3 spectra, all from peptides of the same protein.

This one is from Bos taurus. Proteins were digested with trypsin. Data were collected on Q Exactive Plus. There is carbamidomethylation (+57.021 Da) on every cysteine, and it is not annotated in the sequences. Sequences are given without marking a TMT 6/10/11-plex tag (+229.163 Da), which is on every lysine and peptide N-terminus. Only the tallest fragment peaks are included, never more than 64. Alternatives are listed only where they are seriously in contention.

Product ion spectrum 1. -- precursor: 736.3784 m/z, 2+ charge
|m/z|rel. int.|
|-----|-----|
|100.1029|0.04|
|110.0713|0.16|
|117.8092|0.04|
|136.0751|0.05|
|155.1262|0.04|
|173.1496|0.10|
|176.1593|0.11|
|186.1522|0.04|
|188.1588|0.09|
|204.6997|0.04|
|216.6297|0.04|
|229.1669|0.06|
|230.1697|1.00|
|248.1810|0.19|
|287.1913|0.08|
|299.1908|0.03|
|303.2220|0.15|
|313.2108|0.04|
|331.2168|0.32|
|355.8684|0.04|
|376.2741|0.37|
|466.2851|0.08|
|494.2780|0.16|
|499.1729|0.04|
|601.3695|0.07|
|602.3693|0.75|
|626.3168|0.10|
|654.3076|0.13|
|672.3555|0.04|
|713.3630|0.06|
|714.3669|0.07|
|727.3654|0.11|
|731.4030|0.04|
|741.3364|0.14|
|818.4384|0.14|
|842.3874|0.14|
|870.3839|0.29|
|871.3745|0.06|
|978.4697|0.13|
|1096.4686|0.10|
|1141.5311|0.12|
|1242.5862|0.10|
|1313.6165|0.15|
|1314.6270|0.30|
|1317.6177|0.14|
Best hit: TYCSEPEK
Posterior probability: 0.99
Other possibilities: none close
Fragment ions: 376.2741 y1 +K, 602.3693 y3 +PE, 731.4030 y4 +E, 818.4384 y5 +S, 978.4697 y6 +C, 1141.5311 y7 +Y, 331.2168 b1 +T, 494.2780 b2 +Y, 654.3076 b3 +C, 741.3364 b4 +S, 870.3839 b5 +E, 1096.4686 b7 +PE, 303.2220 a1, 466.2851 a2, 626.3168 a3, 842.3874 a5, 727.3654 precursor-H2O++, 136.0751 imm. Y, 230.1697 intact tag

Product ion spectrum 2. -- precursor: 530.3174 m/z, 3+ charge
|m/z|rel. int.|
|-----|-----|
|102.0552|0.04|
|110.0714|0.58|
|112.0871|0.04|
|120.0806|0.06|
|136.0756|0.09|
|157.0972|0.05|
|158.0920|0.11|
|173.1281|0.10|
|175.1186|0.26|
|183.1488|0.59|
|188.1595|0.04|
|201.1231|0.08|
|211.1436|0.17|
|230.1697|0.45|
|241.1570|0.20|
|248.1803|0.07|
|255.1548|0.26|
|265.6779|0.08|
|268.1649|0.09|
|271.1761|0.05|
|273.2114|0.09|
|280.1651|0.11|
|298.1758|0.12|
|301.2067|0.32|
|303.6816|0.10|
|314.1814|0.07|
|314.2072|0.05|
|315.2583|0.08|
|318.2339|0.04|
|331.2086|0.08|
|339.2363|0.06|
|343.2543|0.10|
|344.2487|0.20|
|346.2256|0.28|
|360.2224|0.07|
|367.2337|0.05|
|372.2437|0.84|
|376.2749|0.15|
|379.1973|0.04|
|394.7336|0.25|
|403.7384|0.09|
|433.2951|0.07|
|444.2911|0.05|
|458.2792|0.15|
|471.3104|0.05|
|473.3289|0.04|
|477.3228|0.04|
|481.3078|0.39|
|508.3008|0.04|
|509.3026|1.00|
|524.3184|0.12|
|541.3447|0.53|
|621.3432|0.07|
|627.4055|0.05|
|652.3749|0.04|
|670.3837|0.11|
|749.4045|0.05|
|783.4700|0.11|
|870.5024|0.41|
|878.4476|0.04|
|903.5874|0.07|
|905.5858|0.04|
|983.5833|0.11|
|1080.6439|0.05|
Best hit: AAHPLSIEPIGVR
Posterior probability: 0.99
Other possibilities: none close
Fragment ions: 175.1186 y1 +R, 331.2086 y3 +GV, 444.2911 y4 +I, 541.3447 y5 +P, 271.1761 y5++, 670.3837 y6 +E, 783.4700 y7 +I, 870.5024 y8 +S, 983.5833 y9 +L, 1080.6439 y10 +P, 301.2067 b1 +A, 372.2437 b2 +A, 509.3026 b3 +H, 255.1548 b3++, 303.6816 b4++ +P, 360.2224 b5++ +L, 403.7384 b6++ +S, 158.0920 y1-NH3, 314.1814 y3-NH3, 652.3749 y6-H2O, 394.7336 b6-H2O++, 273.2114 a1, 344.2487 a2, 481.3078 a3, 157.0972 internal-GV, 173.1281 internal-LS-CO, 183.1488 internal-PL-CO, 201.1231 internal-LS, 211.1436 internal-PL, 268.1649 internal-PIG, 280.1651 internal-PLS-H2O, 298.1758 internal-PLS, 314.2072 internal-LSI, 367.2337 internal-PIGV, 102.0552 imm. E, 110.0714 imm. H, 112.0871 imm. R-NH3, 230.1697 intact tag
Likely interfering peptide: LDYQESPPGK/3 at m/z 531.30, with 376.2749 y1, 433.2951 y2, 458.2792 b2, 621.3432 b3, 627.4055 y4, 749.4045 b4, 878.4476 b5

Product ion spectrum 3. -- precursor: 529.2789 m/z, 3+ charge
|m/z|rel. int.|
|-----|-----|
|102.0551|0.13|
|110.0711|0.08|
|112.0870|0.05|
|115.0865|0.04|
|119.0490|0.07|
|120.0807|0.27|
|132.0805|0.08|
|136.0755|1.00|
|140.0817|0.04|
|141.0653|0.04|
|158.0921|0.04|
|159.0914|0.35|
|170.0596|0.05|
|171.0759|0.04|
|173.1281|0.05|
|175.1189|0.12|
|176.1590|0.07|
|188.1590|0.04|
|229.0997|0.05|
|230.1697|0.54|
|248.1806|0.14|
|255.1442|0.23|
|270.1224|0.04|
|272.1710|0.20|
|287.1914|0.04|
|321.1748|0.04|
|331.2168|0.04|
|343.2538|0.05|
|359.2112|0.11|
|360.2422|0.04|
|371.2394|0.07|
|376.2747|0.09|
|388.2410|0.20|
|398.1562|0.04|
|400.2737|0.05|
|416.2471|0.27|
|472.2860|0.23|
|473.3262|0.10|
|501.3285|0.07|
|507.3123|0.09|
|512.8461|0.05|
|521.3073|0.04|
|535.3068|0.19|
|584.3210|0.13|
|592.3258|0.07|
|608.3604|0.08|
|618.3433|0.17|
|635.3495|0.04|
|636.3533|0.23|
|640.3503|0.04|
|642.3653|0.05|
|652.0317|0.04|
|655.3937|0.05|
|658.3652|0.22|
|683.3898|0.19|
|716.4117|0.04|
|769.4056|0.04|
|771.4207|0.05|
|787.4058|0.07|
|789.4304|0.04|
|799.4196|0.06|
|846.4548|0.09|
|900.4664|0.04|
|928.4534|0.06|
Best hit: GTFTYEWTVPR
Posterior probability: 0.99
Other possibilities: none close
Fragment ions: 175.1189 y1 +R, 272.1710 y2 +P, 371.2394 y3 +V, 472.2860 y4 +T, 658.3652 y5 +W, 787.4058 y6 +E, 287.1914 b1 +G, 388.2410 b2 +T, 535.3068 b3 +F, 636.3533 b4 +T, 799.4196 b5 +Y, 928.4534 b6 +E, 158.0921 y1-NH3, 255.1442 y2-NH3, 640.3503 y5-H2O, 321.1748 y5-NH3++, 618.3433 b4-H2O, 360.2422 a2, 507.3123 a3, 608.3604 a4, 771.4207 a5, 900.4664 a6, 102.0551 imm. E, 112.0870 imm. R-NH3, 120.0807 imm. F, 136.0755 imm. Y, 159.0914 imm. W, 230.1697 intact tag

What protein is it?
ferroxidase (CP, A0A3Q1NJB1).

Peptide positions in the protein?
TYCSEPEK (238-245), AAHPLSIEPIGVR (468-480), GTFTYEWTVPR (508-518).

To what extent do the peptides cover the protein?
3% (32 of 1060 residues).